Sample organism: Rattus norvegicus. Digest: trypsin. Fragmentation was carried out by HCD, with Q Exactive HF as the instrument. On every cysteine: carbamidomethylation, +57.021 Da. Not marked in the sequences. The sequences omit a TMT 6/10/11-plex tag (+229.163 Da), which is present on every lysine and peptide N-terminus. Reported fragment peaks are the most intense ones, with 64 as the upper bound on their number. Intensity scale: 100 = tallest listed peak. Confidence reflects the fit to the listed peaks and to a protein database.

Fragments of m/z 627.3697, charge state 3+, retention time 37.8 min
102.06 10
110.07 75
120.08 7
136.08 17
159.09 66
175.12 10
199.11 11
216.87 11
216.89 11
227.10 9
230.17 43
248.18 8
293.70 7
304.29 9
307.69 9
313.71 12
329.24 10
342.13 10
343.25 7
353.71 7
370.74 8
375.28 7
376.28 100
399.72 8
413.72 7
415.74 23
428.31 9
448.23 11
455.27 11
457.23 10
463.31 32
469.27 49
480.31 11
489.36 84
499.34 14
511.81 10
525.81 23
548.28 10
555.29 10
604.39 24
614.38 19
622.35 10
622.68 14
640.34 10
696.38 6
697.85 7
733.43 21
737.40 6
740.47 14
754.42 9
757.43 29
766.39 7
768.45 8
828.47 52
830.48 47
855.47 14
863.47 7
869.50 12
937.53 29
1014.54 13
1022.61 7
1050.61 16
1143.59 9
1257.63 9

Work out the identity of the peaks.
y1 +K 376.28; y2 +L 489.36; y3 +D 604.39; y4 +E 733.43; y5 +P 830.48; y5++ 415.74; b3 +RVE 614.38; b3++ 307.69; b6 +PPE 937.53; b6++ 469.27; b7 +L 1050.61; b7++ 525.81; b10++ +PED 696.38; a7 1022.61; int. PED 342.13; imm(E) 102.06; cleaved tag 230.17

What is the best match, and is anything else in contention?
RVEPPELPEDLK
How sure: confident
Likely interfering peptide: VVAEEAWENHLK, 3+, precursor 628.35. Ions: b2 428.31; b3 499.34; y4 740.47; b5 757.43; b6 828.47; y5 869.50; b8 1143.59; b9 1257.63